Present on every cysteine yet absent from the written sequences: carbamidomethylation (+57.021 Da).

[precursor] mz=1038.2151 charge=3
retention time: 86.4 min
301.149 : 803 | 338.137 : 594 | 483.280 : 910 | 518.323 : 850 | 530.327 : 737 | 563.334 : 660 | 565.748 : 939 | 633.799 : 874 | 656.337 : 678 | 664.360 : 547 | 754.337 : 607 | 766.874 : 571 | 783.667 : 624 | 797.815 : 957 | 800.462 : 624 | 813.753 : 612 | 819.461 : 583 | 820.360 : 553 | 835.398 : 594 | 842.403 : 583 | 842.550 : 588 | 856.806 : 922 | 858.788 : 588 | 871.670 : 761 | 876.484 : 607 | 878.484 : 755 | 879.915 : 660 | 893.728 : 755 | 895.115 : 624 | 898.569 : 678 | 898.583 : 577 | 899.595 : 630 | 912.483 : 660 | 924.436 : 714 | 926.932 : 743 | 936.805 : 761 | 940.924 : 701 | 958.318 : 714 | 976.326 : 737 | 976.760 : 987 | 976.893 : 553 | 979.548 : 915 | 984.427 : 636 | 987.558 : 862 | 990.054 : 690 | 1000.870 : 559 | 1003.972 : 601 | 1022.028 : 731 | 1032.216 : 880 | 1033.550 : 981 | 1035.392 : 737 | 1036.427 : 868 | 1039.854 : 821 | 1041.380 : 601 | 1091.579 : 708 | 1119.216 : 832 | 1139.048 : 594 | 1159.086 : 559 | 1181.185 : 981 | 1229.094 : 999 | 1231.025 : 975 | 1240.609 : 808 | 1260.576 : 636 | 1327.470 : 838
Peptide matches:
1) DDLTTHAVDAVVNAANEDLLHGGGLALALVK (confidence 0.60)
Precursor neutral mass: 3111.623 Da
Matched peaks: y10 = 898.57; y11^2 = 518.32; b7 = 754.34; y20-NH3^2 = 979.55; b8-H2O = 835.40; precursor-H2O^3 = 1032.22

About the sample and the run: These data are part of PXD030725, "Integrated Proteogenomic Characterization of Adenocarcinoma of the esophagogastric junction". The sample was taken from Homo sapiens. Sample conditions: material: esophagogastric junction tissue. Digestion enzyme: trypsin. These spectra were measured on autoflex.